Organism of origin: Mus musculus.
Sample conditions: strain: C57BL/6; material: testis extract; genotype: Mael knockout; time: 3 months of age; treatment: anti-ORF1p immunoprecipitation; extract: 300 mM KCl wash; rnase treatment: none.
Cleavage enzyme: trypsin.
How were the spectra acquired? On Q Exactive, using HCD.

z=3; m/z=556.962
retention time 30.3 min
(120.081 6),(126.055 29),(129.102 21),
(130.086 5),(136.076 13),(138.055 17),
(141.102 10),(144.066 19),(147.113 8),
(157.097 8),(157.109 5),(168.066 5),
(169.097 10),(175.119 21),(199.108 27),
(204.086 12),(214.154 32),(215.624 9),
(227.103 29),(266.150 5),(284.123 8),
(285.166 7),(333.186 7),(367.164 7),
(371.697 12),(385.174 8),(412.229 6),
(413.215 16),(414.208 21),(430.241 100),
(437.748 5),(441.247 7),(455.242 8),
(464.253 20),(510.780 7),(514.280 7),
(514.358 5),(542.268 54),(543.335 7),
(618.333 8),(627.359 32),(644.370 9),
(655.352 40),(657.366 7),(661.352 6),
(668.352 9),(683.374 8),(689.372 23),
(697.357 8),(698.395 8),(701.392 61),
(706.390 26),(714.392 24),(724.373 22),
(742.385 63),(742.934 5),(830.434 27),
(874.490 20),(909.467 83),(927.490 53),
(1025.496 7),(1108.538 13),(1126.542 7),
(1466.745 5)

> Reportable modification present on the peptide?
No, none to report.

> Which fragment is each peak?
430.241 → y4
909.467 → y9-18
742.385 → b6
701.392 → y7
542.268 → b4
927.490 → y9
655.352 → b5
627.359 → a5
227.103 → internal PE
199.108 → internal PE-28
830.434 → y8
714.392 → a6
724.373 → b6-18
414.208 → b3
175.119 → y1
464.253 → y9^2
413.215 → y4-17
1108.538 → b10-18
371.697 → b6^2
141.102 → internal PA-28
169.097 → internal PA
644.370 → y6
215.624 → y4^2
385.174 → internal PEGT
683.374 → y7-18
455.242 → y9-18^2
284.123 → internal PEG
285.166 → b2
1025.496 → b9
1126.542 → b10
333.186 → y3
412.229 → y4-18
157.109 → y1-18

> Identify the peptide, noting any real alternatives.
RQEQLSPEGTLPASR
Probability: 99%

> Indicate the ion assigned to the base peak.
The peak at m/z 430.241 belongs to y4, i.e. the last 4 residues (PASR), charge 1+.

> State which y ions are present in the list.
y1, y3, y4, y6, y7, y8 and y9.